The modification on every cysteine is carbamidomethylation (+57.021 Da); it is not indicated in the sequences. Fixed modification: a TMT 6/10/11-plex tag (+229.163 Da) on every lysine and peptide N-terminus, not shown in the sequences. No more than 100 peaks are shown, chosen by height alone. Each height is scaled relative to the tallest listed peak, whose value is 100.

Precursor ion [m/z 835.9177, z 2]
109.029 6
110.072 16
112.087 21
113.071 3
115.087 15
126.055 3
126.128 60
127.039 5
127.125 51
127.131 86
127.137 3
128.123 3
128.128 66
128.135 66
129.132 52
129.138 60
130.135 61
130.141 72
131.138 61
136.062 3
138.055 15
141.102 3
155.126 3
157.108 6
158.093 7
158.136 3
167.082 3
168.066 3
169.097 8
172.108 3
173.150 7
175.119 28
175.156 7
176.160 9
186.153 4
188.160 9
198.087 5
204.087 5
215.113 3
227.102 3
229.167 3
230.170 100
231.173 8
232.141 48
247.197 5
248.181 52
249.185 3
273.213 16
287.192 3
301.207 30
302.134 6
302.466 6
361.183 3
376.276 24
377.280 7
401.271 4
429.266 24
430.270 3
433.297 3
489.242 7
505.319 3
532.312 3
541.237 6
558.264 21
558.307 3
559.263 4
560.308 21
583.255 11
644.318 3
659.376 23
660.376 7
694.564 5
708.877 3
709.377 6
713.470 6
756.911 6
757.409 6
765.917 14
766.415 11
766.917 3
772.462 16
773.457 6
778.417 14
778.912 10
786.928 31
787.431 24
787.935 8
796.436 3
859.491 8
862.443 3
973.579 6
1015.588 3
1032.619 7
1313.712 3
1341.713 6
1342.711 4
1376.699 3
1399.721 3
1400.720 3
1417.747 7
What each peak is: y1 +R 175.119 | y2 +G 232.141 | y3 +E 361.183 | y4 +Q 489.242 | b1 +A 301.207 | b2 +Q 429.266 | b3 +M 560.308 | b4 +V 659.376 | b5 +L 772.462 | b6 +S 859.491 | b7 +R 1015.588 | y1-18 157.108 | y1-17 158.093 | y2-17 215.113 | y5-98 558.264 | b10-98 1341.713 | a1 273.213 | a2 401.271 | a3 532.312 | p-98^2+ 786.928 | Imm-R-17 112.087 | cleaved tag 230.170 | reporter ion 126.128 | reporter ion 127.125 | reporter ion 127.131 | reporter ion 127.137 | reporter ion 128.123 | reporter ion 128.128 | reporter ion 128.135 | reporter ion 129.132 | reporter ion 129.138 | reporter ion 130.135 | reporter ion 130.141 | reporter ion 131.138 | cleaved tag iso1 231.173 | b2 iso1 430.270 | y5-98 iso1 559.263 | b4 iso1 660.376 | b5 iso1 773.457 | p-98^2+ iso1 787.431 | p-98^2+ iso2 787.935 | b10-98 iso1 1342.711
Call: AQMVLSRS[+79.9663]QEGR - 0.99
Formula: C62[13C]4H117N21[15N]O24PS
Theoretical neutral mass: 1669.8174 Da
Matched intensity: 74%
Bond coverage: 11 of 11
Organism: Homo sapiens
Precursor neutral mass: 1669.821 Da
Stretches of unproven order: none

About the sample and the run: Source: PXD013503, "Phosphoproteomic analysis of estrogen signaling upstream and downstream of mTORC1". In terms of species, the sample is from Homo sapiens. Acquired on Q Exactive.